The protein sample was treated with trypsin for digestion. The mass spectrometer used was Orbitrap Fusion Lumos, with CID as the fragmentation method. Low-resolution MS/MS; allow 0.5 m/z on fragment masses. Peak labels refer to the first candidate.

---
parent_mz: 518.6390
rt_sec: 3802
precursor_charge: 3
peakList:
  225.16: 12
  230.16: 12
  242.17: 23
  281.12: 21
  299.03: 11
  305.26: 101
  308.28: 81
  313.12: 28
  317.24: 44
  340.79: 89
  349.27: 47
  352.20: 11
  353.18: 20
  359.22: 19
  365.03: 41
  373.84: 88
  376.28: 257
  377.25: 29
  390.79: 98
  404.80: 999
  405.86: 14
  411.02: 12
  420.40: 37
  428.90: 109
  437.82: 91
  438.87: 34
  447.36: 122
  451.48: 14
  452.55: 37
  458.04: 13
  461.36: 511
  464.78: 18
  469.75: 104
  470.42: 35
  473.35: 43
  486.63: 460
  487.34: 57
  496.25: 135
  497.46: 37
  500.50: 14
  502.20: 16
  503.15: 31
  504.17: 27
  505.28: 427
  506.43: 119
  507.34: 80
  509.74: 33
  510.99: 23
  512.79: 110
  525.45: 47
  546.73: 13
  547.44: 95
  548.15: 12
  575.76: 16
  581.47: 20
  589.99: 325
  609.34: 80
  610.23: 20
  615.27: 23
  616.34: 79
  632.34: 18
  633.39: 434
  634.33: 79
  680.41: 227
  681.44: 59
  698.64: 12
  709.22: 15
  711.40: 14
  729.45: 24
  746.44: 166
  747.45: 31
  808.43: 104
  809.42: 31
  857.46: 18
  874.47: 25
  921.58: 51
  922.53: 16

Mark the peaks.
| m/z | ion |
|---|---|
| 376.28 | y1 +K[TMT6plex] |
| 505.28 | y2 +E |
| 633.39 | y3 +Q |
| 317.24 | y3(2+) |
| 746.44 | y4 +L |
| 373.84 | y4(2+) |
| 874.47 | y5 +Q |
| 437.82 | y5(2+) |
| 473.35 | y6(2+) +A |
| 496.25 | b2 +[TMT6plex]-EH |
| 609.34 | b3 +L |
| 305.26 | b3(2+) |
| 680.41 | b4 +A |
| 340.79 | b4(2+) |
| 808.43 | b5 +Q |
| 404.80 | b5(2+) |
| 921.58 | b6 +L |
| 461.36 | b6(2+) |
| 525.45 | b7(2+) +Q |
| 589.99 | b8(2+) +E |
| 487.34 | y2-H2O |
| 616.34 | y3-NH3 |
| 729.45 | y4-NH3 |
| 428.90 | y5-H2O(2+) |
| 512.79 | prec-H2O(3+) |
| 377.25 | y1 13C |
| 506.43 | y2 13C |
| 610.23 | b3 13C |
| 634.33 | y3 13C |
| 681.44 | b4 13C |
| 747.45 | y4 13C |
| 809.42 | b5 13C |
| 922.53 | b6 13C |

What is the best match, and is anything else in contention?
[TMT6plex]-EHLAQLQEK[TMT6plex]
Certainty: high

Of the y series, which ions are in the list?
y1, y2, y3, y4, y5 and y6.

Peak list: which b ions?
b2, b3, b4, b5, b6, b7 and b8.

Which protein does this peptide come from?
Phytanoyl-CoA hydroxylase-interacting protein (Phyhip, Q8K0S0), residues 118 to 126.

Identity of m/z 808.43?
You are looking at b5 at m/z 808.43, which corresponds to the first 5 residues (EHLAQ), charge 1+.